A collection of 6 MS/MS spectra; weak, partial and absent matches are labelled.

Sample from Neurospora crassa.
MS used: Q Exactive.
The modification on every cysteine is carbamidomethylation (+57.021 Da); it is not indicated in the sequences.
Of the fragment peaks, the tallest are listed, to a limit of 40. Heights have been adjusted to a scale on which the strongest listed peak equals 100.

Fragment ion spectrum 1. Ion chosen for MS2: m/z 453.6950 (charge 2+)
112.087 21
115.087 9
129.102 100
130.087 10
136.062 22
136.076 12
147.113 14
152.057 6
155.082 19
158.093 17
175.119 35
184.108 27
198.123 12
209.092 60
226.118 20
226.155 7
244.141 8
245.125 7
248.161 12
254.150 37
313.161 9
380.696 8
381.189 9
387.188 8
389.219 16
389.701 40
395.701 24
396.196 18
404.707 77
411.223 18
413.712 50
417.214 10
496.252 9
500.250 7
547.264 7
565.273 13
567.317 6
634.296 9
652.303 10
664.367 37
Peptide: RSS(+79.97)FSSR, probability 0.90; alternatively RSSFS(+79.97)SR, probability 0.05
Neutral mass: 905.375 Da
Ions assigned, assuming the first: 112.087 imm. R-NH3; 158.093 y1-NH3; 175.119 y1; 244.141 b2; 245.125 y2-NH3; 313.161 b3-H3PO4; 404.707 p-H3PO4²⁺; 496.252 y4; 547.264 b5-H3PO4; 565.273 y5-H3PO4; 634.296 b6-H3PO4; 652.303 y6-H3PO4

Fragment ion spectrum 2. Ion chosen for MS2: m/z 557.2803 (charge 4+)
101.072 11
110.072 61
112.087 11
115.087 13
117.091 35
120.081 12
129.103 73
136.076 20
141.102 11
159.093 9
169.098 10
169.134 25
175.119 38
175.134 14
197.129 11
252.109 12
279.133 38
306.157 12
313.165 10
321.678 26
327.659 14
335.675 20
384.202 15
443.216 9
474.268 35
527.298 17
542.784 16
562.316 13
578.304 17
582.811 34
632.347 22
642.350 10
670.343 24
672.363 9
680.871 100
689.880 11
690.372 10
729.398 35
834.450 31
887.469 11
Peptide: unidentified
Neutral mass: 2225.092 Da

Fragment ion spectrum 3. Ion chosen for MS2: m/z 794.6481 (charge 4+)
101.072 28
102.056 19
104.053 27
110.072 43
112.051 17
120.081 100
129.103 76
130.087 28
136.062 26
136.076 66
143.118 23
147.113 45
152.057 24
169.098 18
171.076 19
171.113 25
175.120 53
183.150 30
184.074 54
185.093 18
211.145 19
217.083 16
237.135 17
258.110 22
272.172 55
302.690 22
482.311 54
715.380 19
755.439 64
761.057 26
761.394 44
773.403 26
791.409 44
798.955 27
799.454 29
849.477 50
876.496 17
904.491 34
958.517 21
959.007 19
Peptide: unassigned
Neutral mass: 3174.563 Da

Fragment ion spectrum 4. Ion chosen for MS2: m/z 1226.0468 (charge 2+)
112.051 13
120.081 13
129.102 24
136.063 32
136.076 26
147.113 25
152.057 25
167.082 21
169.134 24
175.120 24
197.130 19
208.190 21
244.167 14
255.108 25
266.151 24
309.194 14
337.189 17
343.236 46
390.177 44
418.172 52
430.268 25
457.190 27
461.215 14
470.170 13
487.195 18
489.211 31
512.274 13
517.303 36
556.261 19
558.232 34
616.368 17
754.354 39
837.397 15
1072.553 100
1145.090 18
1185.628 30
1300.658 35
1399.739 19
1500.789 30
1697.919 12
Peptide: no confident match
Neutral mass: 2450.079 Da

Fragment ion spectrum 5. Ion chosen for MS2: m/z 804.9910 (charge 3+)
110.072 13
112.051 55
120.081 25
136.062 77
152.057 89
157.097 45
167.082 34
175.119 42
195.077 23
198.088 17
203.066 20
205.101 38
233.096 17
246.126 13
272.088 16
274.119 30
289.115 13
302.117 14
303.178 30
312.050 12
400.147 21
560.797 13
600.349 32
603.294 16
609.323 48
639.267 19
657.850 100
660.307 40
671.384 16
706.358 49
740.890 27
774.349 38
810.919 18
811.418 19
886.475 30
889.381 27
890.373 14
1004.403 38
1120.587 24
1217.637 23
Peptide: SDS(+79.97)QVS(+79.97)APS(+79.97)PPPHSQAPGGLTR, probability 0.80; alternatively S(+79.97)DSQVS(+79.97)APS(+79.97)PPPHSQAPGGLTR, probability 0.15
Neutral mass: 2411.951 Da
Ions assigned, assuming the first: 110.072 imm. H; 175.119 y1; 203.066 b2; 272.088 b3-H3PO4; 400.147 b4-H3PO4; 560.797 y11²⁺; 600.349 y6; 609.323 y12²⁺; 657.850 y13²⁺; 671.384 y7; 740.890 y15-H3PO4²⁺; 886.475 y9; 1120.587 y11; 1217.637 y12

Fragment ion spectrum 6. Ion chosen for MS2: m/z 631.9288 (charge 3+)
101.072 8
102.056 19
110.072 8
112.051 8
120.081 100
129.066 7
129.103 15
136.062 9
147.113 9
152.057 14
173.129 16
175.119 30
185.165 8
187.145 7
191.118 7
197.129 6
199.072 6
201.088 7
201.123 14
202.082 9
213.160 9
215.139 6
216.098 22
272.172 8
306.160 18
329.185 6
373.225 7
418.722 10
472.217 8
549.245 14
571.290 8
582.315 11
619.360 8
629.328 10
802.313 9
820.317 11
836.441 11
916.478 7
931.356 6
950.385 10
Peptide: unknown
Neutral mass: 1892.765 Da